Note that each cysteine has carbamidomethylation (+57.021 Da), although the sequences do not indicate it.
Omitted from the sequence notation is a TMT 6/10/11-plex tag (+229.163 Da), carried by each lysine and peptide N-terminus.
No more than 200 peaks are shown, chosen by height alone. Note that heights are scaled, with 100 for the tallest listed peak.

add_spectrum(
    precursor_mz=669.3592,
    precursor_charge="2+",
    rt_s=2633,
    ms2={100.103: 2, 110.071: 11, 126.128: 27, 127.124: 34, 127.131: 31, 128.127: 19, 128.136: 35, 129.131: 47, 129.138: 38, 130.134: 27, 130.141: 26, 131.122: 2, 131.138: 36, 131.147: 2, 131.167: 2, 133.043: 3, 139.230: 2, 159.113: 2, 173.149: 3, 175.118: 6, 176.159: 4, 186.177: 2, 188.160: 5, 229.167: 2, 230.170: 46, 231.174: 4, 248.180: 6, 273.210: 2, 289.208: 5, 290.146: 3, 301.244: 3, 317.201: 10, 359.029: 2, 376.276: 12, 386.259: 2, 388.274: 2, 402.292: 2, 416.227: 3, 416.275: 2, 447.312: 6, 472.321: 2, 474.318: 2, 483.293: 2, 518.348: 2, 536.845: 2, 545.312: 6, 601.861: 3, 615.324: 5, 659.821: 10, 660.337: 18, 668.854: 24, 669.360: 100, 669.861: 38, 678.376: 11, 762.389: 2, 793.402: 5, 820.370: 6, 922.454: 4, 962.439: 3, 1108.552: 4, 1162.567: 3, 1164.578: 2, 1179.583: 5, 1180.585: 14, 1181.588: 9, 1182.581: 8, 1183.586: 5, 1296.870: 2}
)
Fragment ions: [(126.128, "reporter"), (127.124, "reporter"), (127.131, "reporter"), (128.127, "reporter"), (128.136, "reporter"), (129.131, "reporter"), (129.138, "reporter"), (130.134, "reporter"), (130.141, "reporter"), (131.138, "reporter"), (131.147, "reporter"), (133.043, "imm C(cam)"), (230.170, "whole tag"), (231.174, "whole tag iso1"), (289.208, "a1"), (317.201, "b1"), (376.276, "y1"), (388.274, "a2"), (416.275, "b2"), (447.312, "y2"), (518.348, "y3"), (545.312, "b3"), (660.337, "b4"), (669.360, "p^2"), (669.861, "p^2 iso1"), (678.376, "y4"), (793.402, "y5"), (820.370, "b5"), (922.454, "y6"), (962.439, "b7")]
Proposed sequence: SVEDCAAK
Confidence in the match: 99%
PTMs: only the fixed ones
Precursor error: -1.8 ppm
Explained intensity: 78%
Bonds covered: 7 of 7
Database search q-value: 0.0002
Species: Bos taurus
Observed mass: 1336.704 Da
Residues the ladder does not order: none

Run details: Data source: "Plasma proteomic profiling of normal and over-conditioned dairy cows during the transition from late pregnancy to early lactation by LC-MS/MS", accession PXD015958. The sample comes from Bos taurus. The study asks how the plasma proteome of dairy cows changes during the transition from late pregnancy to early lactation, and whether it differs between over-conditioned (high body condition score) and normal cows. Plasma from 5 cows per group at days -49, +7 and +21 relative to calving was measured by TMT 10plex quantitative proteomics, with a pooled internal standard in each plex. Sample conditions: strain: Holstein; material: blood plasma. Peptides were generated by digestion with trypsin. What were the spectra measured on? Q Exactive Plus.